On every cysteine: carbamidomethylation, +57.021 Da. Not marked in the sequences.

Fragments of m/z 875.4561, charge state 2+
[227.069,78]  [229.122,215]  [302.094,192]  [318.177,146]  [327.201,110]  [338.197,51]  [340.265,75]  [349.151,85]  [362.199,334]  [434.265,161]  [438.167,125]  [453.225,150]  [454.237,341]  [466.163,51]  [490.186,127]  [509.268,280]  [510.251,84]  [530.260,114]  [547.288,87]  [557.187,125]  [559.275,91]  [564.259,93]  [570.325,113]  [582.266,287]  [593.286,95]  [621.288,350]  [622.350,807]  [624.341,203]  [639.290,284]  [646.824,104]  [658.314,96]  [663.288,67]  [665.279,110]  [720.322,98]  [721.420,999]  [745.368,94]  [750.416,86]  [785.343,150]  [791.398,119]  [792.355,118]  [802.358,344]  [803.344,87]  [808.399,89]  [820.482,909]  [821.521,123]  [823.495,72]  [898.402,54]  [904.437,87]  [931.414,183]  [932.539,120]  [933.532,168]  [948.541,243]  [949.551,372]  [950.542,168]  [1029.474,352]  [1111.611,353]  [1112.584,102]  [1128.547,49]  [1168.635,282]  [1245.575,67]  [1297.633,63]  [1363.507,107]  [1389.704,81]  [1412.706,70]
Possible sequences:
- [Gln->pyro-Glu]-QLIDEGYQVVLFGSAK (99%)
Modifications: cyclisation to pyroglutamate on the N-terminus
Elemental formula: C81H124N18O25
Matched intensity: 57%
Bond coverage: 10 of 15
From protein: Lipopolysaccharide heptosyltransferase 2 (waaF, P37692)
Observed mass: 1748.898 Da
Peaks accounted for:
[227.069,78] [?]  [229.122,215] [?]  [302.094,192] [int(DEG)]  [318.177,146] [int(LFG)]  [327.201,110] [int(QVV)]  [338.197,51] [?]  [340.265,75] [?]  [349.151,85] [?]  [362.199,334] [y4+]  [434.265,161] [?]  [438.167,125] [?]  [453.225,150] [b4+]  [454.237,341] [?]  [466.163,51] [?]  [490.186,127] [?]  [509.268,280] [y5+]  [510.251,84] [?]  [530.260,114] [?]  [547.288,87] [?]  [557.187,125] [?]  [559.275,91] [?]  [564.259,93] [b5-H2O+]  [570.325,113] [?]  [582.266,287] [b5+]  [593.286,95] [?]  [621.288,350] [b6-H2O+]  [622.350,807] [y6+]  [624.341,203] [?]  [639.290,284] [b6+]  [646.824,104] [?]  [658.314,96] [?]  [663.288,67] [?]  [665.279,110] [?]  [720.322,98] [?]  [721.420,999] [y7+]  [745.368,94] [?]  [750.416,86] [?]  [785.343,150] [b7-NH3+]  [791.398,119] [?]  [792.355,118] [?]  [802.358,344] [b7+]  [803.344,87] [?]  [808.399,89] [?]  [820.482,909] [y8+]  [821.521,123] [?]  [823.495,72] [?]  [898.402,54] [?]  [904.437,87] [?]  [931.414,183] [?]  [932.539,120] [?]  [933.532,168] [?]  [948.541,243] [y9+]  [949.551,372] [?]  [950.542,168] [?]  [1029.474,352] [b9+]  [1111.611,353] [y10+]  [1112.584,102] [?]  [1128.547,49] [b10+]  [1168.635,282] [y11+]  [1245.575,67] [?]  [1297.633,63] [?]  [1363.507,107] [?]  [1389.704,81] [?]  [1412.706,70] [y13+]

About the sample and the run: Species sampled: Escherichia coli. Sample conditions: run type: fraction series; extract: tryptic digest, SCX StageTip fractionation; fraction: SCX fraction 1. Enzyme: trypsin. Spectrometer: timsTOF Pro.